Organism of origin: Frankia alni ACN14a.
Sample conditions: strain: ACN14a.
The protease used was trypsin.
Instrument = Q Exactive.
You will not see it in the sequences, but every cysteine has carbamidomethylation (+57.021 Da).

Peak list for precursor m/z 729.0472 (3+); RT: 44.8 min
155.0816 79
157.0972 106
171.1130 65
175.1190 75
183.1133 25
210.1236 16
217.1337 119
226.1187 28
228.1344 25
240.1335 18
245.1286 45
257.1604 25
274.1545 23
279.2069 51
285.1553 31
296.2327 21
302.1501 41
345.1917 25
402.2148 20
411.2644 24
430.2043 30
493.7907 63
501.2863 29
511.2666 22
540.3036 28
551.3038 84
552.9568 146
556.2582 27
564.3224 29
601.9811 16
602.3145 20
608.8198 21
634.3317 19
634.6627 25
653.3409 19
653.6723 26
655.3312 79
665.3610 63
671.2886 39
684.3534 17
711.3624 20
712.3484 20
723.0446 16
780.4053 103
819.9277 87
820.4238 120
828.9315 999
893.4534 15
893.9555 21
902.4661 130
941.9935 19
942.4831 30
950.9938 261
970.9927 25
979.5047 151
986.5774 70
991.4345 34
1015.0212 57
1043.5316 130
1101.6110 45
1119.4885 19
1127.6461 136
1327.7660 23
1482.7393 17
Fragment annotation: y1 175.1190 | y8 986.5774 | y8 2+ 493.7907 | y9 1101.6110 | y9 2+ 551.3038 | y10 2+ 608.8198 | y11 2+ 665.3610 | y13 2+ 780.4053 | y14 2+ 828.9315 | y15 2+ 902.4661 | y16 2+ 950.9938 | y17 2+ 979.5047 | y17 3+ 653.3409 | y18 2+ 1015.0212 | y19 2+ 1043.5316 | b2 157.0972 | b3 228.1344 | b4 285.1553 | y14-H2O 2+ 819.9277 | y14-NH3 2+ 820.4238 | y15-H2O 2+ 893.4534 | y15-NH3 2+ 893.9555 | y16-H2O 2+ 941.9935 | y16-NH3 2+ 942.4831 | y17-NH3 2+ 970.9927 | b3-H2O 210.1236 | b6-H2O 511.2666 | b13-H2O 2+ 655.3312 | a4 257.1604 | p-H2O 3+ 723.0446 | internal GP 155.0816 | internal PF-CO 217.1337 | internal AGP 226.1187 | internal PF 245.1286 | internal GPF 302.1501 | internal PTELD 556.2582 | internal PTELDD 671.2886 | y17 3+ isotope 653.6723
Suggested sequence: VGAGPFPTELDDKVGEELRR 0.99
Modifications: none
Formula: C95H153N27O32
Bonds covered: 12 of 19
Protein match: Adenylosuccinate synthetase (purA, Q0RBA3)
Position in protein: 272-291
Precursor neutral mass: 2184.120 Da
Residues whose order the peaks leave open: T8-E9, K13-R19